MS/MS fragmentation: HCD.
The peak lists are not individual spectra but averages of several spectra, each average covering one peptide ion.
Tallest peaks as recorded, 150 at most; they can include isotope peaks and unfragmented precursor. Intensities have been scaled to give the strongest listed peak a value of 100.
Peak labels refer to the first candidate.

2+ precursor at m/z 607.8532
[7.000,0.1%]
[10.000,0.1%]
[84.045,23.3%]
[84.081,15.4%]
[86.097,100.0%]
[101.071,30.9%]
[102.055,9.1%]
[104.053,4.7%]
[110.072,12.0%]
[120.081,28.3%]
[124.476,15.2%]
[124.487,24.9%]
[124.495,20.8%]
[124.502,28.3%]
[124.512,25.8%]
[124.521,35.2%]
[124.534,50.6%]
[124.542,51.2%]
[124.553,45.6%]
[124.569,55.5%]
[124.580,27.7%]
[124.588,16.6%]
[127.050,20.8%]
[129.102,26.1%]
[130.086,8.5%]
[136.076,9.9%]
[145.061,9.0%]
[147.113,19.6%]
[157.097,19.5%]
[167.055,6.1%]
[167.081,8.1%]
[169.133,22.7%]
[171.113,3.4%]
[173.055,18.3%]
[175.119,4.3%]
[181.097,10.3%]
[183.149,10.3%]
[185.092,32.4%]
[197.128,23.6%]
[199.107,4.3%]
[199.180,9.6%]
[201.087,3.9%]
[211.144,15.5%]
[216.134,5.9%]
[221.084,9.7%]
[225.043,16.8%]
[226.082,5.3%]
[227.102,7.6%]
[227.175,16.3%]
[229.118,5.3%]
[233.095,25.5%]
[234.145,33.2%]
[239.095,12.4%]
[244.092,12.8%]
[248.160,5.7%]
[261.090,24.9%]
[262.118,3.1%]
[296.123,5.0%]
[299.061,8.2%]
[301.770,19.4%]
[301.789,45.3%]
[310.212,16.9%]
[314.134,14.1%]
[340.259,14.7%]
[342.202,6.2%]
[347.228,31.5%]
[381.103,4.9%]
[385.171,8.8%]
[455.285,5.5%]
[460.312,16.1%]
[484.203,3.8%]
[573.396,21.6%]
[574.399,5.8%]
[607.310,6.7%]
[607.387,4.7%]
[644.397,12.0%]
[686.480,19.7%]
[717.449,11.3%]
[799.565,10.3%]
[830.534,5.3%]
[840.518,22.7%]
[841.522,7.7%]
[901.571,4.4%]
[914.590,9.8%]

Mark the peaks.
84.045  imm E-H2O
84.081  imm K-NH3
86.097  imm L/I
102.055  imm E
129.102  y1-H2O
130.086  y1-NH3
147.113  y1
157.097  a2
167.081  b2-H2O
185.092  b2
248.160  y2
296.123  b3-H2O
314.134  b3
347.228  y3
385.171  b4
460.312  y4
573.396  y5
574.399  y5 isotope
717.449  y7
830.534  y8
901.571  y9

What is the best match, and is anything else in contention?
SPEAIGSLIVTK (99%)

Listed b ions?
b2, b3 and b4.

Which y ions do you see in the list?
y1, y2, y3, y4, y5, y7, y8 and y9.

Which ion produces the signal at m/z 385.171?
m/z 385.171 is assigned as b4, that is, the first 4 residues (SPEA), charge 1+.